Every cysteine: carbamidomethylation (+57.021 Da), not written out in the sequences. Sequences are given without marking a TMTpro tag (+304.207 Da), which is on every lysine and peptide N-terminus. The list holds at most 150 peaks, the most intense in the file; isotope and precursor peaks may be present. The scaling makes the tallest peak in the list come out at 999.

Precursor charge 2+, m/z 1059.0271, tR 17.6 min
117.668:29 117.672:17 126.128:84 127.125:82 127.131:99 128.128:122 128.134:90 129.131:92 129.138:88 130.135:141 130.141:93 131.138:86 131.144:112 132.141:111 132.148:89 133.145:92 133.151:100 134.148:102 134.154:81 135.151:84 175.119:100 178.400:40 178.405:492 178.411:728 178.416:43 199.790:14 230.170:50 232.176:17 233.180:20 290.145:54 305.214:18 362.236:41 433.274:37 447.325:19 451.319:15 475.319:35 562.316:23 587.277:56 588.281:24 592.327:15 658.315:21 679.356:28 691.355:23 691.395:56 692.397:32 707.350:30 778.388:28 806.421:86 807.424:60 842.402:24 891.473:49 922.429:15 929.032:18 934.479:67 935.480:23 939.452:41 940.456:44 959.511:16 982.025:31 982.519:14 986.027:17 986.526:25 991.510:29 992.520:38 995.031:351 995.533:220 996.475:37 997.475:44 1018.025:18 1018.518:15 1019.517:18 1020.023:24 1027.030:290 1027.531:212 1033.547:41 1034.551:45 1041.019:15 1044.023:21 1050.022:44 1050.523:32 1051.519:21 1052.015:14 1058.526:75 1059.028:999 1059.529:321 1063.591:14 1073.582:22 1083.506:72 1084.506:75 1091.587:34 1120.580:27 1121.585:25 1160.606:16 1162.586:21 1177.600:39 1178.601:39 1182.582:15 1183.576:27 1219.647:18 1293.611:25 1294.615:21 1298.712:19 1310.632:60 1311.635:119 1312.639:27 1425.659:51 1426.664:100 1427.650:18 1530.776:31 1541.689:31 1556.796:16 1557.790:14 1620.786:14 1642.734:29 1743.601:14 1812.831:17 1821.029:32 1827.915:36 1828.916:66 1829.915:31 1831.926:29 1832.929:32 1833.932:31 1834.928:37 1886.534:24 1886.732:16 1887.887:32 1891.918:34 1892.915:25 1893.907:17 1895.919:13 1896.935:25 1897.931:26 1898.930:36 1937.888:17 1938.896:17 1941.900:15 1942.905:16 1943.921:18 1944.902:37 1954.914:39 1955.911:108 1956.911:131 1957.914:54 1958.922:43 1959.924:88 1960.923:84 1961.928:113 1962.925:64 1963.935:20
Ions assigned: y1 +R (175.12) | b1 +Q (433.27) | b2 +E (562.32) | b3 +E (691.36) | b4 +S (778.39) | b5 +I (891.47) | b6 +T (992.52) | b7 +V (1091.59) | b8 +Q (1219.65) | y10-CH4SO (1162.59) | y14-CH4SO (1620.79) | b7-H2O (1073.58) | b13-NH3 (1812.83) | a7 (1063.59) | parent-CH4SO++ (1027.03) | parent-H2O++ (1050.02) | parent++ (1059.03) | cleaved tag (305.21) | reporter (126.13) | reporter (127.13) | reporter (127.13) | reporter (128.13) | reporter (128.13) | reporter (129.13) | reporter (129.14) | reporter (130.14) | reporter (130.14) | reporter (131.14) | reporter (131.14) | reporter (132.14) | reporter (132.15) | reporter (133.15) | reporter (133.15) | reporter (134.15) | reporter (134.15) | reporter (135.15) | parent-CH4SO++ isotope (1027.53) | parent-H2O++ isotope (1050.52) | parent++ isotope (1059.53)
Leading candidate: QEESITVQTM[+15.9949]M[+15.9949]NTLR
Estimated confidence: probable, 90%
Alternatives: none found
Modifications: oxidation on M10 and oxidation on M11
Chemical formula: C80[13C]7H150N22[15N]2O32S2
Monoisotopic mass: 2116.0465 Da
Cleavages seen: 9 of 14
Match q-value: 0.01
Taxon: Homo sapiens
Measured neutral mass: 2116.040 Da
Residues the ladder does not order: T9-L14

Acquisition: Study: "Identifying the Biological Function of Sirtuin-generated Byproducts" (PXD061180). The analysed material came from Homo sapiens. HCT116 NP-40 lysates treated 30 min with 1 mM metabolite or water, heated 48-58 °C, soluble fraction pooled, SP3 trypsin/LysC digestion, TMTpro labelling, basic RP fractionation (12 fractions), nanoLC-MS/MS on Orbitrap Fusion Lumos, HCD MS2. Conditions of this sample: strain: HCT116; material: cell lysate; extract: soluble fraction after 48-58 °C heat gradient; multiplexed treatments: water control, O-acetyl-ADP-ribose, ADP-ribose, nicotinamide, NAD, AMP (1 mM each). Digestion protease: trypsin. Data were collected with HCD fragmentation on Orbitrap Fusion Lumos.